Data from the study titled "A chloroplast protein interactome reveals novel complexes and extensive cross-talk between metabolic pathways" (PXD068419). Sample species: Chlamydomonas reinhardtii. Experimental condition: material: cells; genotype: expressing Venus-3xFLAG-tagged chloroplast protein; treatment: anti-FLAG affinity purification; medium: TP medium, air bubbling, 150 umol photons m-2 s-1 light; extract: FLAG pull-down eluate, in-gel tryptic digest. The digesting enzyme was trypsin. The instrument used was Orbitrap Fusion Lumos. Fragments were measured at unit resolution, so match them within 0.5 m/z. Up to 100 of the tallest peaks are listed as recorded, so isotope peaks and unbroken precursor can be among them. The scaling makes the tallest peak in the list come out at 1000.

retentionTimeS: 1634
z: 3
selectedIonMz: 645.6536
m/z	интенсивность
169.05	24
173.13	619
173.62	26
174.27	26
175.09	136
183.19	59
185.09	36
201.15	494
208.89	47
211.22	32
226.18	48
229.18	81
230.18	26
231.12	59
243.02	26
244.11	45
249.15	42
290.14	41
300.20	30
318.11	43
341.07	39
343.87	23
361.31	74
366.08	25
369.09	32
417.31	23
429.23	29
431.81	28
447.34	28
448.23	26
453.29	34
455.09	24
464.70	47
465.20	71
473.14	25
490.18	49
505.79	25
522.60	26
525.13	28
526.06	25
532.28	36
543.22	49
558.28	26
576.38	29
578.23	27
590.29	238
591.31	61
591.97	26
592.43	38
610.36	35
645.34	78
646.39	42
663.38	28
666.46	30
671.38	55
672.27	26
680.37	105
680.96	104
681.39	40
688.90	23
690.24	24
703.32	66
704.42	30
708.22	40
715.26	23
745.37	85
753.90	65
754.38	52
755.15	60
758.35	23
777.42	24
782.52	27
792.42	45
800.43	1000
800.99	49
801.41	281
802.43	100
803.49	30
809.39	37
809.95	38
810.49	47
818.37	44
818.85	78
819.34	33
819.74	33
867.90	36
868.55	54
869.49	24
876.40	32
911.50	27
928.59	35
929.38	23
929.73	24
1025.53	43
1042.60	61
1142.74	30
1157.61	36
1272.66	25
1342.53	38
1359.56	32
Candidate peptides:
1. SLVEFSDDNKPITQADR, probability 0.99
PTMs: none
Mass error: +0.4 ppm
Matched intensity: 50%
Precursor neutral mass: 1933.939 Da
Labelled peaks: 800.43 [y(7)+]; 173.13 [a(2)+]; 201.15 [b(2)+]; 590.29 [y(5)+]; 175.09 [y(1)+]; 680.37 [y(12)++]; 703.32 [y(6)+]; 753.90 [y(13)++]; 1042.60 [y(9)+]; 591.31 [y(5)+ isotope]; 818.37 [y(14)++]; 290.14 [y(2)+]; 1157.61 [y(10)+]; 867.90 [y(15)++]; 928.59 [y(8)+]; 1359.56 [y(12)+]; 704.42 [y(6)+ isotope]; 300.20 [b(3)+]; 576.38 [b(5)+]; 429.23 [b(4)+]; 663.38 [b(6)+]; 558.28 [b(5)-H2O+]; 1272.66 [y(11)+]